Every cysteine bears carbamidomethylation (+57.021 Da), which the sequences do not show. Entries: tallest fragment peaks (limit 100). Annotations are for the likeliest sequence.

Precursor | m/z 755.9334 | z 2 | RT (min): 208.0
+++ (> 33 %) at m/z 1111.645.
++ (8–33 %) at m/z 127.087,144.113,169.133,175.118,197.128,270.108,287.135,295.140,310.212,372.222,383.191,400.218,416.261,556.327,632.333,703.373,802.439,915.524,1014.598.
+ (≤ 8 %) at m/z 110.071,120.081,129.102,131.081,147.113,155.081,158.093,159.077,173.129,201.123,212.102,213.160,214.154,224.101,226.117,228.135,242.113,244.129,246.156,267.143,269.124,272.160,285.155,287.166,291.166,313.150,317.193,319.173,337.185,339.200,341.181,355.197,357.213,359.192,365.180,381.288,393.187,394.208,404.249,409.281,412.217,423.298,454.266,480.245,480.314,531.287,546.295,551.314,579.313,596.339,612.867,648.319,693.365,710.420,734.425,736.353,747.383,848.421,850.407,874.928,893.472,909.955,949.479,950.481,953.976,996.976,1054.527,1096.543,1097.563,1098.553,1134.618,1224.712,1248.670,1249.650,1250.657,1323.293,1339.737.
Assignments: 144.113 [a1]; 158.093 [y1-NH3]; 169.133 [internal PV-CO]; 175.118 [y1]; 197.128 [internal PV]; 213.160 [internal VL]; 246.156 [y2]; 269.124 [b2-H2O]; 270.108 [b2-NH3]; 272.160 [internal VAT]; 287.135 [b2]; 310.212 [internal IPV]; 317.193 [y3]; 372.222 [a3]; 383.191 [b3-NH3]; 400.218 [b3]; 409.281 [internal PVLV]; 416.261 [y4]; 423.298 [internal IPVL]; 480.245 [b4-NH3]; 480.314 [internal PVLVA]; 531.287 [y5]; 556.327 [y11^2]; 579.313 [b5-NH3]; 596.339 [b5]; 612.867 [y12^2]; 632.333 [y6]; 703.373 [y7]; 802.439 [y8]; 915.524 [y9]; 1014.598 [y10]; 1111.645 [y11]; 1248.670 [b12-NH3]
Plausible peptides:
#1 (carb)-KDIPVLVATDVAAR | very strong
Modified residues: carbamylation on the N-terminus
Molecular formula: C66H115N19O21
Monoisotopic mass: 1509.8515 Da
Precursor mass error: +0.5 ppm
Bonds covered: 12 of 13
From protein: ATP-dependent RNA helicase DDX42 (DDX42, Q86XP3)
Location: 547-560
Organism: Homo sapiens
Measured neutral mass: 1509.852 Da
Order taken from the database: K1-D2

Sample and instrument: The sample under study is from Homo sapiens. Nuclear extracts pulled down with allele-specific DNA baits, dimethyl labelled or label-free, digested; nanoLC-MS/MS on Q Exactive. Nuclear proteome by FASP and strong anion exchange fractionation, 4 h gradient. Conditions of this sample: strain: LoVo. Digestion was done with trypsin. Fragmentation used: HCD.